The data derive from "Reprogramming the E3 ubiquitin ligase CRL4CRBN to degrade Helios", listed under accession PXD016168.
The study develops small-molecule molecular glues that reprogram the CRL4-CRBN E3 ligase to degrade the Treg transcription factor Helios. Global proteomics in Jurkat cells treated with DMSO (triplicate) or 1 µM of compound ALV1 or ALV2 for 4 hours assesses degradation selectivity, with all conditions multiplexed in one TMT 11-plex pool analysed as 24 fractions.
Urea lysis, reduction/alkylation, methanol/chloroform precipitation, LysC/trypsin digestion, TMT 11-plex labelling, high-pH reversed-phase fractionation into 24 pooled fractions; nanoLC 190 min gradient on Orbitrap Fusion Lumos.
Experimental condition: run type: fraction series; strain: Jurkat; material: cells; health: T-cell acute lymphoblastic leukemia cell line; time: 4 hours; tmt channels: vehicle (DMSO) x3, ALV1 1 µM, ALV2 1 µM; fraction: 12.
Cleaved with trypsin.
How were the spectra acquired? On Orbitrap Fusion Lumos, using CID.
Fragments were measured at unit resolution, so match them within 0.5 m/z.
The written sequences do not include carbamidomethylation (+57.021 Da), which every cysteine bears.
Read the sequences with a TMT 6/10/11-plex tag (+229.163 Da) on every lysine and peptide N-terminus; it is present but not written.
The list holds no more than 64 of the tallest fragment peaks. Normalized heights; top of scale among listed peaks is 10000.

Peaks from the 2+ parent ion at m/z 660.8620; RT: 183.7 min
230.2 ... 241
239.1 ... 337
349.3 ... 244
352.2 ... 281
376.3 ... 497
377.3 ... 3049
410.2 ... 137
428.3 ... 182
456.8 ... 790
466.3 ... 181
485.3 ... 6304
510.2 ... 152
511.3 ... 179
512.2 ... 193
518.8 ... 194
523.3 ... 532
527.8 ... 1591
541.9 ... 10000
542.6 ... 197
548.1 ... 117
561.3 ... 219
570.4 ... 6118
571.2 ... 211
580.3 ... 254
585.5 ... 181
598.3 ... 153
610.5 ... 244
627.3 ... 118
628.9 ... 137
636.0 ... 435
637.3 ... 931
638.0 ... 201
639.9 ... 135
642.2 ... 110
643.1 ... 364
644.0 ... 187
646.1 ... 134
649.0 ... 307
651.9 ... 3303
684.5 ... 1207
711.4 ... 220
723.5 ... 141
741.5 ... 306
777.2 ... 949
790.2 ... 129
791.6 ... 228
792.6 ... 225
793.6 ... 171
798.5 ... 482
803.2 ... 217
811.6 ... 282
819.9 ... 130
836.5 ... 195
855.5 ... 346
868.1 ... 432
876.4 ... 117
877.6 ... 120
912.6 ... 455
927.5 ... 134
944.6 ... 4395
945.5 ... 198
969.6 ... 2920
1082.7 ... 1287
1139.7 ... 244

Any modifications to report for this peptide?
No reportable modification.

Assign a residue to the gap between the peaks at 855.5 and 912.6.
The spacing of 57.1 matches glycine (G), whose residue mass is 57.0.

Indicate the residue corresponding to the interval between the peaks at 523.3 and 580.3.
Gap: 57.0 | Match: glycine (G) | Residue mass: 57.0

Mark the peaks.
y2 +GY (239.1) | y3 +I (352.2) | y5 +GG (466.3) | y6 +G (523.3) | y7 +G (580.3) | y8 +G (637.3) | y11 +PPL (944.6) | b1 +F (377.3) | b4 +PPL (684.5) | b5 +G (741.5) | b6 +G (798.5) | b7 +G (855.5) | b8 +G (912.6) | b9 +G (969.6) | b10 +I (1082.7) | b11 +G (1139.7) | a1 (349.3) | precursor-H2O++ (651.9) | y11 isotope (945.5)

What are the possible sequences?
FPPLGGGGGIGY
Match probability: 99%

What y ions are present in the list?
y2, y3, y5, y6, y7, y8 and y11.